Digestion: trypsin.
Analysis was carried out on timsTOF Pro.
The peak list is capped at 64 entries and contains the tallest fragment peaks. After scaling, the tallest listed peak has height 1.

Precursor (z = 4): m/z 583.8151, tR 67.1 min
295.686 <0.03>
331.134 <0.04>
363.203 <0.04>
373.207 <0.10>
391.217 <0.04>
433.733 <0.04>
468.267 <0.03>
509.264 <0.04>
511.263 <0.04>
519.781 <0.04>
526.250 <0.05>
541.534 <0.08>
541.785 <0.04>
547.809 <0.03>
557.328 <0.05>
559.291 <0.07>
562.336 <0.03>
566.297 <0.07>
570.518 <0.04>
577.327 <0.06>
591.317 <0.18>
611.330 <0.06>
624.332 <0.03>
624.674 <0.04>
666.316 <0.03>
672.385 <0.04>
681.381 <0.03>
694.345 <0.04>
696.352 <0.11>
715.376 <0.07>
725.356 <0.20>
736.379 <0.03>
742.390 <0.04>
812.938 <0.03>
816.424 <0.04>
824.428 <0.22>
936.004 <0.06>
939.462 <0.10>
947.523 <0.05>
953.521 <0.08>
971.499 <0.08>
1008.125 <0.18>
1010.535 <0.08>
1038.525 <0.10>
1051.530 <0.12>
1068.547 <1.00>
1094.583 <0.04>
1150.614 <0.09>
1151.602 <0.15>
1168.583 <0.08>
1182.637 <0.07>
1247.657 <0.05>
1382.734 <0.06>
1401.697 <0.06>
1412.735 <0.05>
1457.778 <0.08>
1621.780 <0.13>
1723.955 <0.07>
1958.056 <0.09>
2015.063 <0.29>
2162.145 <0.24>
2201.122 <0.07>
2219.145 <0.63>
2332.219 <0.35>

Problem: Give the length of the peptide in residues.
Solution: A total of 21 residues.

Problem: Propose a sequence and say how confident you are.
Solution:
1. IGFGSFVDKTVLPFVNTHPEK (99%)

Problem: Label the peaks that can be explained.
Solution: 373.21 is y_3, 559.29 is PFVNT internal, 591.32 is y_10++, 624.33 is y_16+++, 672.39 is b_13-H2O++, 681.38 is b_13++, 725.36 is y_6, 812.94 is y_14++, 824.43 is y_7, 936.00 is y_16++, 971.50 is y_8, 1051.53 is y_9-NH3, 1068.55 is y_9, 1151.60 is b_11, 1247.66 is b_12-NH3, 1723.96 is y_15, 1958.06 is y_17, 2015.06 is y_18, 2162.15 is y_19, 2201.12 is y_20-H2O, 2219.15 is y_20, 2332.22 is precursor

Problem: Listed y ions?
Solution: y3, y6, y7, y8, y9, y10, y14, y15, y16, y17, y18, y19 and y20.

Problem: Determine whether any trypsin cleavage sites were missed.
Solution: 1 found, after K9.

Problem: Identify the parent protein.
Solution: Integrin beta-2 (ITGB2, P32592), residues 166 to 186 (other genes whose proteins hold it: 1).

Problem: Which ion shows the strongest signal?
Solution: m/z 1068.547: y_9, the last 9 residues (PFVNTHPEK), charge 1+.